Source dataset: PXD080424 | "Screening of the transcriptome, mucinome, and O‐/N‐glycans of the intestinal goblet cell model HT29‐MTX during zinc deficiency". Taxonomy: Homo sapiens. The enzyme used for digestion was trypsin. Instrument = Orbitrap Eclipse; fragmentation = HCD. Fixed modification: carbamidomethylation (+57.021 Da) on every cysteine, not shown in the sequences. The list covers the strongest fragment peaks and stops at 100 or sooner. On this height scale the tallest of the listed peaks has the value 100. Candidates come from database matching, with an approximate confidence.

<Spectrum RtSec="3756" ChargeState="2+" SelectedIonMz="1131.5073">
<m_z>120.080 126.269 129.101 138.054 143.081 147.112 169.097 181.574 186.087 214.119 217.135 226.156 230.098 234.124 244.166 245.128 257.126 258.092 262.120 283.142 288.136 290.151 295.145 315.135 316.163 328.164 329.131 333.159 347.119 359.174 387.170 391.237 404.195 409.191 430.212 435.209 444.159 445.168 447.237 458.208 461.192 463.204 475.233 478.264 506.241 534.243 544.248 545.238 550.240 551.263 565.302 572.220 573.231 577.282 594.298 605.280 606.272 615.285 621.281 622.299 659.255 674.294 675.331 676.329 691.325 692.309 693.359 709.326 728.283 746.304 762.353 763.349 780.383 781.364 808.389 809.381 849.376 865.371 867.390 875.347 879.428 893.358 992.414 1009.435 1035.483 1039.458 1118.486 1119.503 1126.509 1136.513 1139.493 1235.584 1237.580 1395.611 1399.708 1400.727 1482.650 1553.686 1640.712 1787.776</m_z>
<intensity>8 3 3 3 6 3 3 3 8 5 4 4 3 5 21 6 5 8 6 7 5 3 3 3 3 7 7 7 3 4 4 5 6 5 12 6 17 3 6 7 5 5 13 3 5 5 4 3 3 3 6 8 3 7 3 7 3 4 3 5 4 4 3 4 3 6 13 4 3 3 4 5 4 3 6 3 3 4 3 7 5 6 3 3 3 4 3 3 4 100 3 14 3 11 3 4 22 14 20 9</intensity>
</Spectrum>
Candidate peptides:
1. AAANFFSASCVPCADQSSFPK - 0.99
Elemental formula: C98H144N26O32S2
Monoisotopic mass: 2260.9881 Da
Matched intensity: 72%
Bond coverage: 19 of 20
Protein: Serotransferrin (TF, Q29443)
Neutral mass: 2261.000 Da
Order not fixed by the main ion series: none
Fragment matches: 120.080 Imm-F; 129.101 y1-H2O; 143.081 b2; 147.112 y1; 186.087 internal AN; 214.119 b3; 217.135 internal FP-CO; 226.156 y2-H2O; 230.098 internal PC-CO; 234.124 internal NF-CO; 244.166 y2; 245.128 internal FP; 257.126 internal AAN; 258.092 internal PC; 262.120 internal NF; 295.145 internal FF; 328.164 b4; 329.131 internal PCA; 333.159 internal ANF; 391.237 y3; 404.195 internal AANF; 409.191 internal NFF; 444.159 internal PCAD; 447.237 a5; 458.208 b5-NH3; 475.233 b5; 478.264 y4; 565.302 y5; 572.220 internal PCADQ; 605.280 b6-NH3; 622.299 b6; 676.329 y6-NH3; 691.325 b7-H2O; 692.309 b7-NH3; 693.359 y6; 709.326 b7; 762.353 b8-H2O; 763.349 b8-NH3; 780.383 b8; 808.389 y7; 867.390 b9; 879.428 y8; 1009.435 b10-H2O; 1039.458 y9; 1118.486 y10-H2O; 1119.503 y10-NH3; 1126.509 b11; 1136.513 y10; 1235.584 y11; 1395.611 y12; 1482.650 y13; 1553.686 y14; 1640.712 y15; 1787.776 y16